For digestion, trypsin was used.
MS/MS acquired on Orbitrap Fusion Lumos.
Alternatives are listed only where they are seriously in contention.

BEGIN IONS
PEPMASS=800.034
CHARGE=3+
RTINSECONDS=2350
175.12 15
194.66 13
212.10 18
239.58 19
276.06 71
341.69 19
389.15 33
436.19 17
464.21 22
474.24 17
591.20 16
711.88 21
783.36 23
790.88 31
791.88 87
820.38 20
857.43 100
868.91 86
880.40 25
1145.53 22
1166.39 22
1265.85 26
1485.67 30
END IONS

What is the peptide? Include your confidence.
C(+57.02)DITTAPGPPDQC(+57.02)KPPQVTC(+57.02)R, 0.99

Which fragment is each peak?
175.12,y1
276.06,b2
389.15,b3
436.19,y3
464.21,internal PGPPD
783.36,y13-NH3 2+
791.88,y13 2+
820.38,y14 2+
857.43,y7
868.91,y15 2+
1145.53,y9
1485.67,y12

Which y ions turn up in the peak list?
y1, y3, y7, y9, y12, y13, y14 and y15.

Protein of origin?
Fibronectin type-III domain-containing protein 3A (FNDC3A, Q9Y2H6), residues 750 to 770.

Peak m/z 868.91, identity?
The ion y15 2+ gives the peak at m/z 868.91; it corresponds to the last 15 residues (PGPPDQCKPPQVTCR), charge 2+.